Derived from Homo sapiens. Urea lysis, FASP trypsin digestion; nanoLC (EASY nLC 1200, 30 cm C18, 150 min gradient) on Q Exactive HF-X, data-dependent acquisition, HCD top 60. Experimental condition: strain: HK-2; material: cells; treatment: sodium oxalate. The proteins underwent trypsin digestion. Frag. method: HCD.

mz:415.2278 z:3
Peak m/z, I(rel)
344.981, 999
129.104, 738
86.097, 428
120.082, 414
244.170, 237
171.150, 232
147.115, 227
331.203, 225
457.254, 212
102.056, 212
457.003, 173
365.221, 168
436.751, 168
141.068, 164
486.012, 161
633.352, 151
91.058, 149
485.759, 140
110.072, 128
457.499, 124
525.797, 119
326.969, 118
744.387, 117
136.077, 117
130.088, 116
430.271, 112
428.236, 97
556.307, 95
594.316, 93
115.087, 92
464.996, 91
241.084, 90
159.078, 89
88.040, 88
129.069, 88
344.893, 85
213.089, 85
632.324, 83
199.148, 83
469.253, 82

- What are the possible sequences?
  EELKGQEVSPK
How sure: 0.99

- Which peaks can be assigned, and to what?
  86.10 (immonium L/I); 102.06 (a(1)); 129.10 (y(1)-H2O); 130.09 (y(1)-NH3); 147.12 (y(1)); 241.08 (b(2)-H2O); 244.17 (y(2)); 331.20 (y(3)); 428.24 (y(8)-NH3^2+); 430.27 (y(4)); 436.75 (y(8)^2+); 744.39 (y(7))